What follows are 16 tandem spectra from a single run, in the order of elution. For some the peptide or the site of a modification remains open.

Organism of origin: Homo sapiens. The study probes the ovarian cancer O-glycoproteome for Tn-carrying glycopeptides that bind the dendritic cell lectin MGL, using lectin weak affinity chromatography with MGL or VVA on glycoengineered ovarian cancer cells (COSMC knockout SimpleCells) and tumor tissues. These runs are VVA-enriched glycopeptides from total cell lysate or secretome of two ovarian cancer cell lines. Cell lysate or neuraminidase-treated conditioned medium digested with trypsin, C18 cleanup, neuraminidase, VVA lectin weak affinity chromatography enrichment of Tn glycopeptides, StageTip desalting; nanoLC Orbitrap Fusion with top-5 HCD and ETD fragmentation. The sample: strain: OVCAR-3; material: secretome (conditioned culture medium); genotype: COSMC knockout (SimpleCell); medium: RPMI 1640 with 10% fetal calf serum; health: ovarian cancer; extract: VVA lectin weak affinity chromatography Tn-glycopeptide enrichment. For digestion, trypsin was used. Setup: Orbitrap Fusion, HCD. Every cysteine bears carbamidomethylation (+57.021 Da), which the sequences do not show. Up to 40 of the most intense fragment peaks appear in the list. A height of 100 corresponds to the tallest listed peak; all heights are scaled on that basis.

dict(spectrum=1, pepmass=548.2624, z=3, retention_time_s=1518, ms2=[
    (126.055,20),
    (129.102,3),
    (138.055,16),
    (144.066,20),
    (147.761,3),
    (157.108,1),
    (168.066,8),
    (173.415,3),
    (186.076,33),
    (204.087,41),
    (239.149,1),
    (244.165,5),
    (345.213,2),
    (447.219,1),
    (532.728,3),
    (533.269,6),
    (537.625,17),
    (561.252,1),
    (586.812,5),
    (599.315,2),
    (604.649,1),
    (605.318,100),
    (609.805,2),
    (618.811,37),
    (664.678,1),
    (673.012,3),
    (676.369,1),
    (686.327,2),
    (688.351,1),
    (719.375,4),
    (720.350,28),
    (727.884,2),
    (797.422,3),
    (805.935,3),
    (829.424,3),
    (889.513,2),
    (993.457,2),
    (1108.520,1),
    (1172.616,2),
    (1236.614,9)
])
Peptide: KESTDM[+15.9949]AITPK and O-linked sugar of composition HexNAc2 (+406.159 Da), position not fixed by the fragments
Match confidence: very likely
Competing matches: none close
Fragment matches: 244.165 [y2]; 345.213 [y3]; 676.369 [y6]; 1108.520 [y10]; 561.252 [b5]; 993.457 [b9]; 129.102 [y1-H2O]; 138.055 [ox HexNAc fragment]; 144.066 [ox HexNAc fragment]; 168.066 [ox HexNAc-2H2O]; 186.076 [ox HexNAc-H2O]; 204.087 [ox HexNAc]; 618.811 [Y0++]; 720.350 [Y1++]; 1236.614 [Y0]

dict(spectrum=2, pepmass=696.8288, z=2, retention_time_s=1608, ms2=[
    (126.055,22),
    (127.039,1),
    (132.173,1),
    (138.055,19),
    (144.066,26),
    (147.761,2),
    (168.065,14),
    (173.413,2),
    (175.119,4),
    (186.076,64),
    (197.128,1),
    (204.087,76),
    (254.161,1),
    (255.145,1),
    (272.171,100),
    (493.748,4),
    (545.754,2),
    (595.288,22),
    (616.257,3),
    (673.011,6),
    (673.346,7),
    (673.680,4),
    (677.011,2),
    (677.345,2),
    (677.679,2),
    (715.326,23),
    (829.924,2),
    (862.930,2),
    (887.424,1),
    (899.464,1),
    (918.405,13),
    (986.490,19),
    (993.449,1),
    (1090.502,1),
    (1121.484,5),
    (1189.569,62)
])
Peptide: VPTSGTGDPR, carrying O-linked sugar of composition HexNAc2 (+406.159 Da) at an undetermined site
Match confidence: very likely
Competing matches: none close
Fragment matches: 175.119 [y1]; 272.171 [y2]; 887.424 [y9]; 197.128 [b2]; 715.326 [b8]; 254.161 [y2-H2O]; 255.145 [y2-NH3]; 138.055 [ox HexNAc fragment]; 144.066 [ox HexNAc fragment]; 168.065 [ox HexNAc-2H2O]; 186.076 [ox HexNAc-H2O]; 204.087 [ox HexNAc]; 493.748 [Y0++]; 595.288 [Y1++]; 986.490 [Y0]; 1189.569 [Y1]

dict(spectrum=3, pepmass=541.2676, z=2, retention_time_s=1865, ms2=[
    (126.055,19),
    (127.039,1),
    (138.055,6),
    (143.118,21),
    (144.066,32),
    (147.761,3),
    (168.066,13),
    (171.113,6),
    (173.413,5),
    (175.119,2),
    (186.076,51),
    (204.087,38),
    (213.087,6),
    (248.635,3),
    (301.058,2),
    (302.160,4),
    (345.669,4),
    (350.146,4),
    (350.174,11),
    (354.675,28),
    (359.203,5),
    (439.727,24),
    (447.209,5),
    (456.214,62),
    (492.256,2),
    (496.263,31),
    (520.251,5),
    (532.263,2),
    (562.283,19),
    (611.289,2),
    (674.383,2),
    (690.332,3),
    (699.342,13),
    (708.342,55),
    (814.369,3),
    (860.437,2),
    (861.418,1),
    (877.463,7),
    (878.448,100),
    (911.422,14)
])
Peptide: GLPDHPS[+203.0794]R
Match confidence: very likely
Competing matches: none close
Fragment matches: 175.119 [y1]; 359.203 [y3]; 496.263 [y4]; 248.635 [y4++]; 611.289 [y5]; 708.342 [y6]; 354.675 [y6++]; 171.113 [b2]; 520.251 [b5]; 690.332 [y6-H2O]; 345.669 [y6-H2O++]; 143.118 [a2]; 492.256 [a5]; 138.055 [ox HexNAc fragment]; 144.066 [ox HexNAc fragment]; 168.066 [ox HexNAc-2H2O]; 186.076 [ox HexNAc-H2O]; 204.087 [ox HexNAc]; 439.727 [Y0++]; 878.448 [Y0]; 213.087 [int PD]; 350.146 [int PDH]

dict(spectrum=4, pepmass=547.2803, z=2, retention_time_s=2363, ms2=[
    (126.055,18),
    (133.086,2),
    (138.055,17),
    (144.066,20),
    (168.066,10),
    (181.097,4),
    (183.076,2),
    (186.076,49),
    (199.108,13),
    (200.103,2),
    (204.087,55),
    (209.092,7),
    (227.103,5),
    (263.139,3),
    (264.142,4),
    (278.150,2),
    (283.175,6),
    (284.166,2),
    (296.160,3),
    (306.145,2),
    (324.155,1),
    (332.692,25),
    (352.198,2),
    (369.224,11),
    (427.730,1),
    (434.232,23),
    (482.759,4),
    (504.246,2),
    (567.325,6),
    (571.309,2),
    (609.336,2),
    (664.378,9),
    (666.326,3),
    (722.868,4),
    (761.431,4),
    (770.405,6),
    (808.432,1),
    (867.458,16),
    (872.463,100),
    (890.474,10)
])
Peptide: EPPPT[+203.0794]PPR
Match confidence: very likely
Competing matches: none close
Fragment matches: 369.224 [y3]; 567.325 [y5]; 284.166 [y5++]; 664.378 [y6]; 332.692 [y6++]; 761.431 [y7]; 227.103 [b2]; 324.155 [b3]; 352.198 [y3-NH3]; 209.092 [b2-H2O]; 306.145 [b3-H2O]; 504.246 [b5-H2O]; 199.108 [a2]; 296.160 [a3]; 138.055 [ox HexNAc fragment]; 144.066 [ox HexNAc fragment]; 168.066 [ox HexNAc-2H2O]; 186.076 [ox HexNAc-H2O]; 204.087 [ox HexNAc]; 890.474 [Y0]

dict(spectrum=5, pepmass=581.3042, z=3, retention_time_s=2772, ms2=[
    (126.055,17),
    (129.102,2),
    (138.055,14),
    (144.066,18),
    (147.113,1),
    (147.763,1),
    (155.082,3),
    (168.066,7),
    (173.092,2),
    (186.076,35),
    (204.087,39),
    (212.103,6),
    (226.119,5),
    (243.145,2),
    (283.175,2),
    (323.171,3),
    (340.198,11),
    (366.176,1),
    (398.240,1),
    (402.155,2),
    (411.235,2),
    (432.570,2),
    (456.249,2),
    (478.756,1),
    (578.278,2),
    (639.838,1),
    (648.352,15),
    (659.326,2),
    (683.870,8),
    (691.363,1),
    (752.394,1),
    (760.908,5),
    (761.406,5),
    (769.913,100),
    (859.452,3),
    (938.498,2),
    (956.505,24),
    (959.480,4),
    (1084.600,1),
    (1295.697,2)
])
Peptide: ATAPNKPPALSNTEK + O-linked sugar of composition HexNAc1 (+203.079 Da) (site open)
Match confidence: very likely
Competing matches: none close
Fragment matches: 147.113 [y1]; 578.278 [y5]; 691.363 [y6]; 859.452 [y8]; 956.505 [y9]; 478.756 [y9++]; 1084.600 [y10]; 1295.697 [y12]; 648.352 [y12++]; 432.570 [y12+++]; 683.870 [y13++]; 456.249 [y13+++]; 173.092 [b2]; 129.102 [y1-H2O]; 938.498 [y9-H2O]; 639.838 [y12-NH3++]; 155.082 [b2-H2O]; 226.119 [b3-H2O]; 323.171 [b4-H2O]; 138.055 [ox HexNAc fragment]; 144.066 [ox HexNAc fragment]; 168.066 [ox HexNAc-2H2O]; 186.076 [ox HexNAc-H2O]; 204.087 [ox HexNAc]; 769.913 [Y0++]; 212.103 [int PN]; 243.145 [int NK]; 340.198 [int PNK]; 411.235 [int APNK]

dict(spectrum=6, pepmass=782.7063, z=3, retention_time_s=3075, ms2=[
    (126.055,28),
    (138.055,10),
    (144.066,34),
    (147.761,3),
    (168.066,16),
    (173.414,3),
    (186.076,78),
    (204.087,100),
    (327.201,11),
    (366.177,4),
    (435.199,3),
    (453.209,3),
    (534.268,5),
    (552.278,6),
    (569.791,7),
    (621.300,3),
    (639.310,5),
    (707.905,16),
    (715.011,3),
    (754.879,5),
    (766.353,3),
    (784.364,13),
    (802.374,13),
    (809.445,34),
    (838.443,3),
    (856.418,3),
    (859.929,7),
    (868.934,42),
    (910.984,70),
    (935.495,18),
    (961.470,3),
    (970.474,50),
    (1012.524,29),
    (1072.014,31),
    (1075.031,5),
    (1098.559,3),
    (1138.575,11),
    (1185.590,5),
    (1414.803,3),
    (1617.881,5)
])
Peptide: IDHSVSYPPGAVTEHK, carrying O-linked sugar of composition HexNAc3 (+609.238 Da) at an undetermined site
Match confidence: very likely
Competing matches: none close
Fragment matches: 838.443 [y8]; 935.495 [y9]; 1098.559 [y10]; 1185.590 [y11]; 754.879 [y14++]; 366.177 [b3]; 453.209 [b4]; 552.278 [b5]; 639.310 [b6]; 802.374 [b7]; 435.199 [b4-H2O]; 534.268 [b5-H2O]; 621.300 [b6-H2O]; 784.364 [b7-H2O]; 138.055 [ox HexNAc fragment]; 144.066 [ox HexNAc fragment]; 168.066 [ox HexNAc-2H2O]; 186.076 [ox HexNAc-H2O]; 204.087 [ox HexNAc]; 868.934 [Y0++]; 970.474 [Y1++]

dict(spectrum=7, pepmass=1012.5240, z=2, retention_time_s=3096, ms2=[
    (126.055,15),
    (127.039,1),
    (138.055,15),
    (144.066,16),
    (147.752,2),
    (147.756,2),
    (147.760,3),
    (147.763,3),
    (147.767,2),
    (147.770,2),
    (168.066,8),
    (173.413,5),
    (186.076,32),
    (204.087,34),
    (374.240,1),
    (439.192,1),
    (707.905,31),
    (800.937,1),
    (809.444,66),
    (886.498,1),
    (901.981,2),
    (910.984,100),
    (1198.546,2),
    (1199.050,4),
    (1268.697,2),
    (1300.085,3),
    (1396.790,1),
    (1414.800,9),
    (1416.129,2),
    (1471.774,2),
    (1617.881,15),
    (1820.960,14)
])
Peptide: no confident match

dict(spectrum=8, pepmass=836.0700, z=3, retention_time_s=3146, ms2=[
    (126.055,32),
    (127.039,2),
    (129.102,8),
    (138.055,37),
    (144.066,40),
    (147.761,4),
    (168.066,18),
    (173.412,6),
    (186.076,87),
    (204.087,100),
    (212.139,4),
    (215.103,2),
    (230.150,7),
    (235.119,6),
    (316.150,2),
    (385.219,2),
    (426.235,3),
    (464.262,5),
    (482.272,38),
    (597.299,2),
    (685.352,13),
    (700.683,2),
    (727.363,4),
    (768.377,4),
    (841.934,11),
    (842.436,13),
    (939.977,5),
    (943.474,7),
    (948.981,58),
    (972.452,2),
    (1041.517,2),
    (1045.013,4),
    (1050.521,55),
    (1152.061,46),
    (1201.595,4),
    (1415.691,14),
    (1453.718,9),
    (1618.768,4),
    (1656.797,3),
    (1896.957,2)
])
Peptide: unidentified

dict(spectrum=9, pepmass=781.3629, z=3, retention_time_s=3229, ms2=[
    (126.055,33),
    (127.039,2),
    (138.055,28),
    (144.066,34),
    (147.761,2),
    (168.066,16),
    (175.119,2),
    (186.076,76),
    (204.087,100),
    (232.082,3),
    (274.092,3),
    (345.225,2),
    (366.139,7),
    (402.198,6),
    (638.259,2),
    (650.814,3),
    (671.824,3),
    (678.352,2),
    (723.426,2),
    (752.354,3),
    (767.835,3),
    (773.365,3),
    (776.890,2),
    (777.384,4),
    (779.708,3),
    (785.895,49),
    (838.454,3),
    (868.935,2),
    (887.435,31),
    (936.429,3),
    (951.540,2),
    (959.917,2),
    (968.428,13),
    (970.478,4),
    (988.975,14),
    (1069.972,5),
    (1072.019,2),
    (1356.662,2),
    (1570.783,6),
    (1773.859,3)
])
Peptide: NTDSTTLDQHLGIR with O-linked sugar of composition HexNAc3Hex1 (+771.291 Da); the site is not settled
Match confidence: very likely
Competing matches: none close
Fragment matches: 175.119 [y1]; 345.225 [y3]; 723.426 [y6]; 838.454 [y7]; 951.540 [y8]; 678.352 [y12++]; 138.055 [ox HexNAc fragment]; 144.066 [ox HexNAc fragment]; 168.066 [ox HexNAc-2H2O]; 186.076 [ox HexNAc-H2O]; 204.087 [ox HexNAc]; 366.139 [ox HexHexNAc]; 785.895 [Y0++]; 887.435 [Y1++]; 1570.783 [Y0]; 1773.859 [Y1]

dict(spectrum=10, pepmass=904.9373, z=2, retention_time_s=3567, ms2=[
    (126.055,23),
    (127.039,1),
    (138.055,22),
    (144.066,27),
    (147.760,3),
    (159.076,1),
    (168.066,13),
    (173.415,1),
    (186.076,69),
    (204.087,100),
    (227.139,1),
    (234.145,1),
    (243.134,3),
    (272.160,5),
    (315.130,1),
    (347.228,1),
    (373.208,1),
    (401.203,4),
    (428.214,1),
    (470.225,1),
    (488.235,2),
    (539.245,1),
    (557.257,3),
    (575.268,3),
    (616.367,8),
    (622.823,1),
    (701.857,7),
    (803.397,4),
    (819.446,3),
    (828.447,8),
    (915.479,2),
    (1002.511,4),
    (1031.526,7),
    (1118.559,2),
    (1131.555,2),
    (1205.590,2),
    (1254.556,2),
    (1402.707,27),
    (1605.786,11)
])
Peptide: SALESSPDPATLSK with O-linked sugar of composition HexNAc2 (+406.159 Da); the site is not settled
Match confidence: very likely
Competing matches: none close
Fragment matches: 234.145 [y2]; 347.228 [y3]; 616.367 [y6]; 828.447 [y8]; 915.479 [y9]; 1002.511 [y10]; 1131.555 [y11]; 622.823 [y12++]; 159.076 [b2]; 272.160 [b3]; 401.203 [b4]; 488.235 [b5]; 575.268 [b6]; 470.225 [b5-H2O]; 557.257 [b6-H2O]; 373.208 [a4]; 138.055 [ox HexNAc fragment]; 144.066 [ox HexNAc fragment]; 168.066 [ox HexNAc-2H2O]; 186.076 [ox HexNAc-H2O]; 204.087 [ox HexNAc]; 701.857 [Y0++]; 803.397 [Y1++]; 1402.707 [Y0]; 1605.786 [Y1]; 243.134 [int LE]

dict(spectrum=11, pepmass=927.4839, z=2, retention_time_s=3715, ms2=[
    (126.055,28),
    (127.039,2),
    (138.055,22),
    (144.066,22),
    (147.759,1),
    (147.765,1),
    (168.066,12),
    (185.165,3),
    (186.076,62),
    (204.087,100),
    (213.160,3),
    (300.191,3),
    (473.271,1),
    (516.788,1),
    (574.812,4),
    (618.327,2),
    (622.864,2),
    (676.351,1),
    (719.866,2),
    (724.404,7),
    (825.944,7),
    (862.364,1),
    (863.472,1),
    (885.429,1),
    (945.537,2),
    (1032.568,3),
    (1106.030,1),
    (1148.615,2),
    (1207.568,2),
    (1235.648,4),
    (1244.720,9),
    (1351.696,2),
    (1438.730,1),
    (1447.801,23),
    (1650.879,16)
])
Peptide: unassigned

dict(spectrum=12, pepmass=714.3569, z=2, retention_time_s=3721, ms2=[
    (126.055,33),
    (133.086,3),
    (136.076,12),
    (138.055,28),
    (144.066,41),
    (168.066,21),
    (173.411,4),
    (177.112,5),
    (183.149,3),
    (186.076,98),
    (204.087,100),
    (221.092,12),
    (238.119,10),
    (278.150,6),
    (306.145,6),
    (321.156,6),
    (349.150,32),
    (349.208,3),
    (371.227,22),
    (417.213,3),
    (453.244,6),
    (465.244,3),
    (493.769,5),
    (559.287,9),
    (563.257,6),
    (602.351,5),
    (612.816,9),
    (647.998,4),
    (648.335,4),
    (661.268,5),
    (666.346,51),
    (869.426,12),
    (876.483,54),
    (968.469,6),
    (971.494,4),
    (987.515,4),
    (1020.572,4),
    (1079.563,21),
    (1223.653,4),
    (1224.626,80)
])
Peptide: YGQPLPGYTTK and O-linked sugar of composition HexNAc1 (+203.079 Da), position not fixed by the fragments
Match confidence: very likely
Competing matches: none close
Fragment matches: 349.208 [y3]; 666.346 [y6]; 876.483 [y8]; 221.092 [b2]; 349.150 [b3]; 559.287 [b5]; 648.335 [y6-H2O]; 987.515 [y9-NH3]; 493.769 [y9-H2O++]; 321.156 [a3]; 138.055 [ox HexNAc fragment]; 144.066 [ox HexNAc fragment]; 168.066 [ox HexNAc-2H2O]; 186.076 [ox HexNAc-H2O]; 204.087 [ox HexNAc]; 612.816 [Y0++]; 1224.626 [Y0]; 136.076 [Y immonium]

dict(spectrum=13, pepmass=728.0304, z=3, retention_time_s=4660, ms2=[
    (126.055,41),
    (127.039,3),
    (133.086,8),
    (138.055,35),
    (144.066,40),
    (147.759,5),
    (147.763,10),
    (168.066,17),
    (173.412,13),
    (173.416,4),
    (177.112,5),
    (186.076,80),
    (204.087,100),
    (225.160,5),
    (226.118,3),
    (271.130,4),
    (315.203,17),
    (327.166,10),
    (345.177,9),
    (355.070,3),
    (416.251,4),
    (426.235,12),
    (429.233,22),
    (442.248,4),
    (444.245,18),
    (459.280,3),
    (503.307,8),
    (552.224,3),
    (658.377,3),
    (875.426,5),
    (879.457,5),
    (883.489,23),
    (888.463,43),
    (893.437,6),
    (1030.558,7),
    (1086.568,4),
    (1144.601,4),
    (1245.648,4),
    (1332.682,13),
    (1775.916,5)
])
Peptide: VSGTVSTNFPQTIEPAK with O-linked sugar of composition HexNAc2 (+406.159 Da) (unlocalised)
Match confidence: very likely
Competing matches: none close
Fragment matches: 315.203 [y3]; 658.377 [y6]; 883.489 [y8]; 442.248 [y8++]; 1030.558 [y9]; 1144.601 [y10]; 1245.648 [y11]; 345.177 [b4]; 444.245 [b5]; 893.437 [b9]; 1332.682 [b13]; 226.118 [b3-H2O]; 327.166 [b4-H2O]; 426.235 [b5-H2O]; 875.426 [b9-H2O]; 416.251 [a5]; 138.055 [ox HexNAc fragment]; 144.066 [ox HexNAc fragment]; 168.066 [ox HexNAc-2H2O]; 186.076 [ox HexNAc-H2O]; 204.087 [ox HexNAc]; 888.463 [Y0++]; 1775.916 [Y0]

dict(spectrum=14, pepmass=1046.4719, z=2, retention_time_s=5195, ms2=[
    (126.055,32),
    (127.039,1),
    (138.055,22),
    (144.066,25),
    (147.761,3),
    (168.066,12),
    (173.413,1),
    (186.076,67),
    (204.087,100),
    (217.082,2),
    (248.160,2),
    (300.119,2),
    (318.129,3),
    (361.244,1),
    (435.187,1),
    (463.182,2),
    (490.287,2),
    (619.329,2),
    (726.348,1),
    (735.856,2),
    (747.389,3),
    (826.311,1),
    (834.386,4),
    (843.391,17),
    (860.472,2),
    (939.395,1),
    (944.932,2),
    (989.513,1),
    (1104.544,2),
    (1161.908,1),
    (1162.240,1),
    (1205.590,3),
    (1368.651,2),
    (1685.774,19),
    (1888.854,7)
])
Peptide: TDTYTDEIQEEITK + O-linked sugar of composition HexNAc2 (+406.159 Da) (site open)
Match confidence: very likely
Competing matches: none close
Fragment matches: 248.160 [y2]; 361.244 [y3]; 490.287 [y4]; 619.329 [y5]; 747.389 [y6]; 860.472 [y7]; 989.513 [y8]; 1104.544 [y9]; 1205.590 [y10]; 1368.651 [y11]; 217.082 [b2]; 318.129 [b3]; 826.311 [b7]; 939.395 [b8]; 726.348 [y12-H2O++]; 300.119 [b3-H2O]; 463.182 [b4-H2O]; 138.055 [ox HexNAc fragment]; 144.066 [ox HexNAc fragment]; 168.066 [ox HexNAc-2H2O]; 186.076 [ox HexNAc-H2O]; 204.087 [ox HexNAc]; 843.391 [Y0++]; 944.932 [Y1++]; 1685.774 [Y0]; 1888.854 [Y1]

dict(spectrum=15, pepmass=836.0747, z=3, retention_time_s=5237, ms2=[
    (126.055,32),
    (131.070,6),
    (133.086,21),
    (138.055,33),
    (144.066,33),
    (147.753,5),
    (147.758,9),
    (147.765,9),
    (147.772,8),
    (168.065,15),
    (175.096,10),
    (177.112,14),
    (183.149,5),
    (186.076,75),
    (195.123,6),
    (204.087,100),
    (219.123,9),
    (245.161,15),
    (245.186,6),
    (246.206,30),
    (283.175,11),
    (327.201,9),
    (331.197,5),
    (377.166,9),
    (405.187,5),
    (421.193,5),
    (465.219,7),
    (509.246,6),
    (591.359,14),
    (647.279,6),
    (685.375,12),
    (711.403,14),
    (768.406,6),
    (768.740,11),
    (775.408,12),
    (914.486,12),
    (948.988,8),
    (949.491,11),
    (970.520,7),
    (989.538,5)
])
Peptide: unknown

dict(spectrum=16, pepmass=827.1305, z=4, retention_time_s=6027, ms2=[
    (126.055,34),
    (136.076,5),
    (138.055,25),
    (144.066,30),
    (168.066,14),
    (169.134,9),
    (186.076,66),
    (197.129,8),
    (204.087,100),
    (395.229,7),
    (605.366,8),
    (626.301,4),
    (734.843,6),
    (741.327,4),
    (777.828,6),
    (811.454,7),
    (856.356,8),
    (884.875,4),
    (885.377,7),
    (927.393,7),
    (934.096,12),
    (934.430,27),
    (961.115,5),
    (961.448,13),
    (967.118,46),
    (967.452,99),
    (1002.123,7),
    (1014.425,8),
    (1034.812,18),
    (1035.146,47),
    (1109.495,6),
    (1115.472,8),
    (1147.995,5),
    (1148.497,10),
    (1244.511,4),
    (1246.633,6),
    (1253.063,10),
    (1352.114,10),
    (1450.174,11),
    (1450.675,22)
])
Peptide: VPPTPLPTNDVDVYFETSADDNEHAR plus O-linked sugar of composition HexNAc2 (+406.159 Da), site not determined
Match confidence: very likely
Competing matches: none close
Fragment matches: 626.301 [y5]; 741.327 [y6]; 856.356 [y7]; 927.393 [y8]; 1014.425 [y9]; 1115.472 [y10]; 1244.511 [y11]; 777.828 [y13++]; 884.875 [y15++]; 1147.995 [y20++]; 1253.063 [y22++]; 1352.114 [y24++]; 934.096 [y25+++]; 197.129 [b2]; 395.229 [b4]; 605.366 [b6]; 1246.633 [b12]; 169.134 [a2]; 138.055 [ox HexNAc fragment]; 144.066 [ox HexNAc fragment]; 168.066 [ox HexNAc-2H2O]; 186.076 [ox HexNAc-H2O]; 204.087 [ox HexNAc]; 967.118 [Y0+++]; 1034.812 [Y1+++]; 1450.174 [Y0++]; 136.076 [Y immonium]; 885.377 [y15++ isotope]; 934.430 [y25+++ isotope]; 967.452 [Y0+++ isotope]; 1035.146 [Y1+++ isotope]; 1148.497 [y20++ isotope]; 1450.675 [Y0++ isotope]